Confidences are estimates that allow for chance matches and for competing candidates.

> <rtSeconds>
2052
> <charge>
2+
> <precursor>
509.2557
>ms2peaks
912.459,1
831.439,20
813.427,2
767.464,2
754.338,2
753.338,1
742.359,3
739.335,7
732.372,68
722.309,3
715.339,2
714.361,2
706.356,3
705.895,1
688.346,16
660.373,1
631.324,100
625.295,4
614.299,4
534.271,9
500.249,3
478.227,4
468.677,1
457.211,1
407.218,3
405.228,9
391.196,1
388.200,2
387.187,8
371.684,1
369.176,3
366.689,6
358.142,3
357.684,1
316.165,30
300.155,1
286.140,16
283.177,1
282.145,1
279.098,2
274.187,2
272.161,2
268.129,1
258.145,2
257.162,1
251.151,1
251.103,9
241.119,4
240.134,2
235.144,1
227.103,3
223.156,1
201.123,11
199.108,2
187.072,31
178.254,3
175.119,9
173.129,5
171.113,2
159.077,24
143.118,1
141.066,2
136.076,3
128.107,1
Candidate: DAVTPEMVR, near certain
Modifications: none
Theoretical neutral mass: 1016.4961 Da
Precursor mass error: +0.8 ppm
Share of listed intensity explained: 82%
Bonds covered: 7 of 8
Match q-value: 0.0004
Measured neutral mass: 1016.497 Da
Order not shown by the fragments: D1-A2
Labelled peaks: 631.324 y5; 732.372 y6; 187.072 b2; 316.165 y5++; 159.077 a2; 831.439 y7; 286.140 b3; 201.123 internal VT; 405.228 y3; 175.119 y1; 534.271 y4; 387.187 b4; 366.689 y6++; 173.129 internal VT-CO; 614.299 y5-NH3; 369.176 b4-H2O; 227.103 internal PE; 407.218 y7-H2O++; 358.142 internal PEM; 500.249 precursor-H2O++; 258.145 a3; 714.361 y6-H2O; 715.339 y6-NH3; 199.108 internal TP; 171.113 internal AV; 813.427 y7-H2O; 272.161 internal AVT; 388.200 y3-NH3; 274.187 y2; 457.211 internal PEMV; 357.684 y6-H2O++; 143.118 internal AV-CO; 268.129 b3-H2O; 257.162 y2-NH3
Another precursor seems to contribute: DYNFSSER, charge 2, m/z 509.22; its peaks: 279.098 b2; 391.196 y3; 478.227 y4; 625.295 y5; 739.335 y6

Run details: The specimen is from Moorella thermoacetica ATCC 39073. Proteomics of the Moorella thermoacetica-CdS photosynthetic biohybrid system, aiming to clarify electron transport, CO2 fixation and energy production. Conditions of this sample: strain: ATCC 39073. enzyme=trypsin. Tandem mass spectra were obtained on Orbitrap Fusion Lumos by means of HCD fragmentation.